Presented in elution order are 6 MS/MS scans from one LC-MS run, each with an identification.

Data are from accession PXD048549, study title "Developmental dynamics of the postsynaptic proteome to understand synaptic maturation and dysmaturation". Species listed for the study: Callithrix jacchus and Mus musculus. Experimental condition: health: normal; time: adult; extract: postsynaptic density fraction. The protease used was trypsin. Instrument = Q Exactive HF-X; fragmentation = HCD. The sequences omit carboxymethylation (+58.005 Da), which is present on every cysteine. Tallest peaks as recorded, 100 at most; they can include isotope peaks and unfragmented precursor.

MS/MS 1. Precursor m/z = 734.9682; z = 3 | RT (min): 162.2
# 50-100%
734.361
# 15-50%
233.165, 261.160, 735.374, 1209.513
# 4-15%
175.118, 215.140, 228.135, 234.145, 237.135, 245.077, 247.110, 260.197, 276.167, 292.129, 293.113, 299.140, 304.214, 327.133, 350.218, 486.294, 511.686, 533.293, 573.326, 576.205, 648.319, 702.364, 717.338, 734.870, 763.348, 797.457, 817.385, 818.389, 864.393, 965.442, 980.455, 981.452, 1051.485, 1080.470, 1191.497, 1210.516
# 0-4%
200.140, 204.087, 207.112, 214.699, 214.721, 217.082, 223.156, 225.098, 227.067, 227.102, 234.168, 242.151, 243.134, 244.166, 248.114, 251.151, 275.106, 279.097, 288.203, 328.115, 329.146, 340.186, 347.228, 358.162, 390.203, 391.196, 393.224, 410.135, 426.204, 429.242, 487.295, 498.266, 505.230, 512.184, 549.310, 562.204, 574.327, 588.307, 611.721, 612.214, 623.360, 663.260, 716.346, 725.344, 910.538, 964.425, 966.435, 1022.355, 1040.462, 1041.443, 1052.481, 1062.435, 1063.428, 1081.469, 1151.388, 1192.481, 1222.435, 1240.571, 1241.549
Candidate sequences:
* HSWHDEDDEAYDESPELK at M+1 | 0.99
Modified residues: none; Theoretical neutral mass: 2200.8821 Da; Protein match: Protein piccolo (PCLO, F7GR19); Residues: 1597-1614; Species: Callithrix jacchus
Peak identities:
| m/z | ion |
|---|---|
| 260.197 | y2 |
| 486.294 | y4 |
| 573.326 | y5 |
| 702.364 | y6 |
| 817.385 | y7 |
| 980.455 | y8 |
| 1051.485 | y9 |
| 225.098 | b2 |
| 663.260 | b5 |
| 1022.355 | b8 |
| 511.686 | b8^2+ |
| 1151.388 | b9 |
| 576.205 | b9^2+ |
| 1222.435 | b10 |
| 611.721 | b10^2+ |
| 487.295 | y4 iso1 |
| 512.184 | b8^2+ iso1 |
| 574.327 | y5 iso1 |
| 818.389 | y7 iso1 |
| 981.452 | y8 iso1 |
| 1052.481 | y9 iso1 |

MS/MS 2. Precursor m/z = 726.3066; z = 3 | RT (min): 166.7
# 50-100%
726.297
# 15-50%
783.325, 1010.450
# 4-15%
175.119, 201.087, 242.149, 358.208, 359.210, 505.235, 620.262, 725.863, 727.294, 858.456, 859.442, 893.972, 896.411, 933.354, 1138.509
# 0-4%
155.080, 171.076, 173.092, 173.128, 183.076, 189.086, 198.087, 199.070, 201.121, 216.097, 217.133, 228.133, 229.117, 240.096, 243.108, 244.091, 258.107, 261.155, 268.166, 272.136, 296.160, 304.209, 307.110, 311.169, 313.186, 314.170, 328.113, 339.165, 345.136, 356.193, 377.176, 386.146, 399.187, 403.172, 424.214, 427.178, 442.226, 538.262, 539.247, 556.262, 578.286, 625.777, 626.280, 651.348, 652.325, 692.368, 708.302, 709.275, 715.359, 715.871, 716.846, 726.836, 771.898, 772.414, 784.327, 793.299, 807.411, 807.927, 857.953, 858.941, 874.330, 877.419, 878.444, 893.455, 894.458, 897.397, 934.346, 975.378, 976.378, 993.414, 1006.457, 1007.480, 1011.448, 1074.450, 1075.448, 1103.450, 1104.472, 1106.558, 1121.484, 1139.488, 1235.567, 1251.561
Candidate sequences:
* STEDRDNDVAVTNCAMSYK | 0.90
Modified residues: only the fixed ones; Theoretical neutral mass: 2175.9049 Da; Precursor mass error: -3.2 ppm
Peak identities:
| m/z | ion |
|---|---|
| 874.330 | y7 |
| 975.378 | y8 |
| 1074.450 | y9 |
| 189.086 | b2 |
| 933.354 | b8 |
| 1103.450 | b10 |
| 171.076 | b2-H2O |
| 1075.448 | a10 |
| 976.378 | y8 iso1 |

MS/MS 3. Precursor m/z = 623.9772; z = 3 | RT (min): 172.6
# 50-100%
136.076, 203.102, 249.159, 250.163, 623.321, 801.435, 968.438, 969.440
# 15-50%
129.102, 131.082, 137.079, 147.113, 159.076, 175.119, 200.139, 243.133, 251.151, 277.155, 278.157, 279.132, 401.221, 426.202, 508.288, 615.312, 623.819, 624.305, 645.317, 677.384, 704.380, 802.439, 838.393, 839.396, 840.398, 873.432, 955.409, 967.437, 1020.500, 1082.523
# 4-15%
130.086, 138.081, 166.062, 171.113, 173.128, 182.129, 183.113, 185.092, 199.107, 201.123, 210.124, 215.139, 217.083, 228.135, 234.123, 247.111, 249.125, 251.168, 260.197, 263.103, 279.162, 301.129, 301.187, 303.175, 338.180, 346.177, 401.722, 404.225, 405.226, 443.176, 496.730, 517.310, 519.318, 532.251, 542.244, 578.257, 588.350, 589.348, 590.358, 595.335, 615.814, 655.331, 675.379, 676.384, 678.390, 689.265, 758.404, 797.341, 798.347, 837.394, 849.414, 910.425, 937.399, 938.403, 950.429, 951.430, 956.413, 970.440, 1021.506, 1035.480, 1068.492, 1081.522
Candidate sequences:
* SASVQHDTELPSEEVLK at M+1 | 0.99
Modified residues: none; Theoretical neutral mass: 1867.9163 Da; Protein match: Reticulon (RTN3, F6XMV5); Residues: 765-781; Species: Callithrix jacchus
Peak identities:
| m/z | ion |
|---|---|
| 147.113 | y1 |
| 260.197 | y2 |
| 704.380 | y6 |
| 801.435 | y7 |
| 401.221 | y7^2+ |
| 159.076 | b2 |
| 955.409 | b9 |
| 1068.492 | b10 |
| 129.102 | y1-H2O |
| 130.086 | y1-NH3 |
| 937.399 | b9-H2O |
| 131.082 | a2 |
| 401.722 | y7^2+ iso1 |
| 802.439 | y7 iso1 |
| 938.403 | b9-H2O iso1 |
| 956.413 | b9 iso1 |

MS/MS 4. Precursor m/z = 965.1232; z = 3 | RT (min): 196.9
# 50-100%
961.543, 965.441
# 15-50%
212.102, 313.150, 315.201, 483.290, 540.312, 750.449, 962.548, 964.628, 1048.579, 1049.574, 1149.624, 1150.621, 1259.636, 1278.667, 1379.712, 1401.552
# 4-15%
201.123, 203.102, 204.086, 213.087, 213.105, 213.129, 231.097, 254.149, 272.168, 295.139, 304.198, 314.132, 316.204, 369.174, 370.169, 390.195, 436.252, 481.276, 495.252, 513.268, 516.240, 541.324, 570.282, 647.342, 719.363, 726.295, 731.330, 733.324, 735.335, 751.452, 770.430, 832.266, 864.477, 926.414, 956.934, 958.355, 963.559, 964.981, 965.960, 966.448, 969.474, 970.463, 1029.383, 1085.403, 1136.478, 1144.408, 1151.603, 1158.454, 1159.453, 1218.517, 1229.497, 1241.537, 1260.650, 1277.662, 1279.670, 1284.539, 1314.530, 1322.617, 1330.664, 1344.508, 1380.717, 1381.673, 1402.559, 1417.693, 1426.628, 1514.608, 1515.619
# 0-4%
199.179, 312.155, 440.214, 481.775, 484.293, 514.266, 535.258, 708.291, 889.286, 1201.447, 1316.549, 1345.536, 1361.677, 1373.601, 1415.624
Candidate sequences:
* ISPSQGPSGDCAAN(+0.98)GLTETSPNPLGPAPAK | 0.90
Modified residues: deamidation on N14; Theoretical neutral mass: 2892.3447 Da; Precursor mass error: +1.0 ppm; Protein match: Microtubule associated protein 1A (MAP1A, F7HYN0); Residues: 2586-2615; Species: Callithrix jacchus
Peak identities:
| m/z | ion |
|---|---|
| 315.201 | y3 |
| 483.290 | y5 |
| 540.312 | y6 |
| 750.449 | y8 |
| 961.543 | y10 |
| 481.276 | y10^2+ |
| 1048.579 | y11 |
| 1149.624 | y12 |
| 1278.667 | y13 |
| 1379.712 | y14 |
| 201.123 | b2 |
| 513.268 | b5 |
| 570.282 | b6 |
| 926.414 | b10 |
| 1229.497 | b13 |
| 1401.552 | b15 |
| 495.252 | b5-H2O |
| 203.102 | int(TE-CO) |
| 212.102 | int(PN) |
| 213.087 | int(TE-H2O) |
| 231.097 | int(TE) |
| 295.139 | int(PSQ-H2O) |
| 313.150 | int(PSQ) |
| 370.169 | int(PSQG) |
| 436.252 | int(PLGPA) |
| 213.105 | int(PN) iso1 |
| 316.204 | y3 iso1 |
| 481.775 | y10^2+ iso1 |
| 484.293 | y5 iso1 |
| 751.452 | y8 iso1 |
| 962.548 | y10 iso1 |
| 963.559 | y10 iso2 |
| 1049.574 | y11 iso1 |
| 1150.621 | y12 iso1 |
| 1279.670 | y13 iso1 |
| 1380.717 | y14 iso1 |
| 1402.559 | b15 iso1 |

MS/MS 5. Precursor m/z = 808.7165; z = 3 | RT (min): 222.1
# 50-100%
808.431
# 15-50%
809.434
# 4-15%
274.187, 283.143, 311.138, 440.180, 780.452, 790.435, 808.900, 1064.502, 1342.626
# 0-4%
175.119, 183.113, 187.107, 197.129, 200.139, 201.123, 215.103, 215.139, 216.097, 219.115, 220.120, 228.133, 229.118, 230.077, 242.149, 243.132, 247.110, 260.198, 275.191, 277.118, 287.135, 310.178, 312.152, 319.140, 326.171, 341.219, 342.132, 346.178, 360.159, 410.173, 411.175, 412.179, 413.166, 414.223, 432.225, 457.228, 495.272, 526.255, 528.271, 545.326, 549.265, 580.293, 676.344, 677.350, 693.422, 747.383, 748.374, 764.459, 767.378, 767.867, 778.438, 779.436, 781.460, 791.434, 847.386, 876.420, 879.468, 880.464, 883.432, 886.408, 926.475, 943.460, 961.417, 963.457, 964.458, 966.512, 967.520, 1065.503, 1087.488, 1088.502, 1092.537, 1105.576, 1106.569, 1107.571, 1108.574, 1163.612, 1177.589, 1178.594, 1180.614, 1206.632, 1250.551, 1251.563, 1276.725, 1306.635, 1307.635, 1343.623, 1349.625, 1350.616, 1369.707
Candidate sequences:
* SQYGLPEDAIVYCNFNQLYK at M+1 | 0.85
* none of these | 0.15
Modified residues: only the fixed ones; Theoretical neutral mass: 2422.1151 Da
Peak identities:
| m/z | ion |
|---|---|
| 310.178 | y2 |
| 926.475 | y7 |
| 1087.488 | y8 |
| 1250.551 | y9 |
| 1349.625 | y10 |
| 767.378 | y12^2+ |
| 216.097 | b2 |
| 549.265 | b5 |
| 961.417 | b9 |
| 1251.563 | y9 iso1 |

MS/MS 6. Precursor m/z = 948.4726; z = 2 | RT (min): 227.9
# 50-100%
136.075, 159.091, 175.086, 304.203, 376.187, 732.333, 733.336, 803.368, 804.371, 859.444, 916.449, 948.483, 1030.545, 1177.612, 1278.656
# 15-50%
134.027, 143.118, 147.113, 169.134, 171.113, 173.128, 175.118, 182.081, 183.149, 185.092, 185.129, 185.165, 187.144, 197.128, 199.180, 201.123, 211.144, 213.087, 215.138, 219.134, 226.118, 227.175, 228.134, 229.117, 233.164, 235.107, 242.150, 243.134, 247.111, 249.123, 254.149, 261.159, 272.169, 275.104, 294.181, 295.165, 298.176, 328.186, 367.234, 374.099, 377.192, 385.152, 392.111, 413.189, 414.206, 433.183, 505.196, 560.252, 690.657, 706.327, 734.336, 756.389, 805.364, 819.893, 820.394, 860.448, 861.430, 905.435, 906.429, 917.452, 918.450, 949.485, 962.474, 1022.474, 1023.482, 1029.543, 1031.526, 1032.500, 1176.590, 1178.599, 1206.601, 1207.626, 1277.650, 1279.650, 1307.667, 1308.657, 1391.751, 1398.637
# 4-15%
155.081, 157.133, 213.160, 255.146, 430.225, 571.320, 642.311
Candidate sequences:
* ETCLITFLLAGIECPR at M+1 | 0.99
Modified residues: only the fixed ones; Theoretical neutral mass: 1893.9216 Da
Peak identities:
| m/z | ion |
|---|---|
| 175.118 | y1 |
| 272.169 | y2 |
| 433.183 | y3 |
| 732.333 | y6 |
| 803.368 | y7 |
| 916.449 | y8 |
| 1029.543 | y9 |
| 1176.590 | y10 |
| 1277.650 | y11 |
| 392.111 | b3 |
| 505.196 | b4 |
| 255.146 | y2-NH3 |
| 213.087 | b2-H2O |
| 374.099 | b3-H2O |
| 733.336 | y6 iso1 |
| 734.336 | y6 iso2 |
| 804.371 | y7 iso1 |
| 917.452 | y8 iso1 |
| 918.450 | y8 iso2 |
| 1030.545 | y9 iso1 |
| 1278.656 | y11 iso1 |
| 1279.650 | y11 iso2 |